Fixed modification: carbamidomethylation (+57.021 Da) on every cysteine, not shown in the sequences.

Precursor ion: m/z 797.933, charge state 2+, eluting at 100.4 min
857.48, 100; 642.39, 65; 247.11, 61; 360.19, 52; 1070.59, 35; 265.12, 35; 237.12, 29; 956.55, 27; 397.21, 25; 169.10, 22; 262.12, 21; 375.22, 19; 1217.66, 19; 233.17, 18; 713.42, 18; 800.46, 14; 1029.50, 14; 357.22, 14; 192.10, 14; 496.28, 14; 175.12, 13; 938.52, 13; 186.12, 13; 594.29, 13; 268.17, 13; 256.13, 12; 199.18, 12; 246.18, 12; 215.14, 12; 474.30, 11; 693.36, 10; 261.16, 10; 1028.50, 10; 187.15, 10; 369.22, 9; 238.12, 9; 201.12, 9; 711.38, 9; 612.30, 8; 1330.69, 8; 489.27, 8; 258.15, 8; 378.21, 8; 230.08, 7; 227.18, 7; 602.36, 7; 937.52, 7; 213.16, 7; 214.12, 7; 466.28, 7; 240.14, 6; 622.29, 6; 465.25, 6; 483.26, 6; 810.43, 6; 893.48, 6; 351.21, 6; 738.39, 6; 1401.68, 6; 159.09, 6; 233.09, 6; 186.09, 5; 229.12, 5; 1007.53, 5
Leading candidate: YTLFNVGSAPAVEVK
How sure: very high
Formula: C74H115N17O22
Monoisotopic mass: 1593.8403 Da
Intensity explained: 73%
Bonds covered: 10 of 14
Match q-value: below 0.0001
Protein match: Translocon-associated protein subunit beta (732862, Q2F5V9)
Protein's organism: Bombyx mori
Measured neutral mass: 1593.851 Da
Ion assignments: [(246.18, "y2"), (474.30, "y4"), (642.39, "y6"), (713.42, "y7"), (357.22, "y7²⁺"), (800.46, "y8"), (857.48, "y9"), (956.55, "y10"), (1070.59, "y11"), (1217.66, "y12"), (265.12, "b2"), (378.21, "b3"), (738.39, "b6"), (247.11, "b2-H2O"), (360.19, "b3-H2O"), (622.29, "b5-NH3"), (237.12, "a2"), (169.10, "int. AP"), (186.12, "int. NV-CO"), (187.15, "int. TL-CO"), (201.12, "int. VE-CO"), (214.12, "int. NV"), (215.14, "int. TL"), (229.12, "int. VE"), (233.17, "int. LF-CO"), (238.12, "int. SAP-H2O"), (240.14, "int. APA"), (256.13, "int. SAP"), (261.16, "int. LF"), (262.12, "int. FN"), (268.17, "int. PAV"), (397.21, "int. PAVE"), (496.28, "int. PAVEV")]

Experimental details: The sample originates from Bombyx mori. The protease used was trypsin. The peptide ions were fragmented by HCD; the mass spectrometer was Orbitrap Exploris 480.